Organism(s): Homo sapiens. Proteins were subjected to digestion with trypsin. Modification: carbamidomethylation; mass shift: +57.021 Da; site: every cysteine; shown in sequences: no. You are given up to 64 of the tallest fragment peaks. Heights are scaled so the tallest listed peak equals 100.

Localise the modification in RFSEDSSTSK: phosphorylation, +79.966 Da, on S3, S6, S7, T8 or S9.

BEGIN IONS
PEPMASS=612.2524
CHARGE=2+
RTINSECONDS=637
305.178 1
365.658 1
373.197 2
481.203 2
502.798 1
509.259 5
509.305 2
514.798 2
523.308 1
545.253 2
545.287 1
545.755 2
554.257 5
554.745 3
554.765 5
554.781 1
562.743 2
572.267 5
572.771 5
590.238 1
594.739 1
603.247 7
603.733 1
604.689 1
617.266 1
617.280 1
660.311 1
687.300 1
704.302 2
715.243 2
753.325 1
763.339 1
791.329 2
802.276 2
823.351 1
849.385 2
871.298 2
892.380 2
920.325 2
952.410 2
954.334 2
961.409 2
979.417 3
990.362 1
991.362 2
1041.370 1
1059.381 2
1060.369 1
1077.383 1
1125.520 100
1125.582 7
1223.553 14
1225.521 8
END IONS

RFS(ph)EDSSTSK, modified at S3. Putting the modification on S3 matches y5 at 509.259, b5 at 715.243 and y7 at 753.325; putting it on S6 does not. The modification must be on S3, not on S7, to fit y5 at 509.259, b5 at 715.243 and b6 at 802.276. Placement on S3 fits y5 at 509.259, b5 at 715.243 and b6 at 802.276; placement on T8 does not.

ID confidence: 99%
Peaks accounted for:
m/z 373.197: b3-H3PO4
m/z 509.259: y5
m/z 603.247: parent-H2O^2+
m/z 603.733: parent-NH3^2+
m/z 617.266: b5-H3PO4
m/z 704.302: b6-H3PO4
m/z 715.243: b5
m/z 753.325: y7
m/z 791.329: b7-H3PO4
m/z 802.276: b6
m/z 871.298: b7-H2O
m/z 892.380: b8-H3PO4
m/z 920.325: y8
m/z 979.417: b9-H3PO4
m/z 990.362: b8
m/z 1059.381: b9-H2O
m/z 1060.369: b9-NH3
m/z 1077.383: b9